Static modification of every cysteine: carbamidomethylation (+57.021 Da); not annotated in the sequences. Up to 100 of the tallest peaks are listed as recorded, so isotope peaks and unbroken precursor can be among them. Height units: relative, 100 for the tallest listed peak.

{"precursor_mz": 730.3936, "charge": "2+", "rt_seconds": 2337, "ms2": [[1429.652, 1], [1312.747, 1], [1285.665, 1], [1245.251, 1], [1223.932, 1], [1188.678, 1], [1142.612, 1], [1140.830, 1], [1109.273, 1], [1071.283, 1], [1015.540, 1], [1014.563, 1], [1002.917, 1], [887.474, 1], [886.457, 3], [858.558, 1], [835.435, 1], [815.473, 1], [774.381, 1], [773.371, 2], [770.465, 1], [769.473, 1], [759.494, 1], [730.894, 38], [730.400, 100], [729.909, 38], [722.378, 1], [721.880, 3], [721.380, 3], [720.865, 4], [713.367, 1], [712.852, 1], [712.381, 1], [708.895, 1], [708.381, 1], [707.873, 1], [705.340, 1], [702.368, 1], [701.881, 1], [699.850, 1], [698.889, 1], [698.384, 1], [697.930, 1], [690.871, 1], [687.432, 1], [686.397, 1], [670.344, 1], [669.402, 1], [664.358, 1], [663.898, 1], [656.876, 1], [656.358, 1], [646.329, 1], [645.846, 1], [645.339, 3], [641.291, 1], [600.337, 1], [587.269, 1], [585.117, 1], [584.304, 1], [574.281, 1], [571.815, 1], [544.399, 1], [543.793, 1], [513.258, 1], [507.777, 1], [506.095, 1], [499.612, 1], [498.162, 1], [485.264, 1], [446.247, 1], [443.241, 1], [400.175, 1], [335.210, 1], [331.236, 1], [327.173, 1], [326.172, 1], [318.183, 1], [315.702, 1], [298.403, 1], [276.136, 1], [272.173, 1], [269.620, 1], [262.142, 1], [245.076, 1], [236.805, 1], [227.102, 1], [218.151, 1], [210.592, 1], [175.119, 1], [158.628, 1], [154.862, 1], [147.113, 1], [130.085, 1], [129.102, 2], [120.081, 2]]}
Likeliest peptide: GLFQKLQAMGNPR, probability 99%
PTMs: none
Cleavages seen: 11 of 12
Observed mass: 1458.773 Da
Order not fixed by the main ion series: G10-N11
Peaks accounted for: 120.08 F immonium, 175.12 y1, 272.17 y2, 318.18 b3, 335.21 b6-H2O^2+, 443.24 y4, 446.25 b4, 507.78 y9^2+, 571.82 y10^2+, 574.28 y5, 645.34 y11^2+, 645.85 y11^2+ isotope, 669.40 b6-H2O, 687.43 b6, 701.88 y12^2+, 721.38 precursor-H2O^2+, 721.88 precursor-NH3^2+, 722.38 precursor-NH3^2+ isotope, 730.40 precursor^2+, 773.37 y7, 774.38 y7 isotope, 815.47 b7, 886.46 y8, 1014.56 y9, 1142.61 y10, 1285.67 b12

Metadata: Sample conditions: run type: standard. The experiment used HCD for fragmentation. The sample consists of synthetic peptides.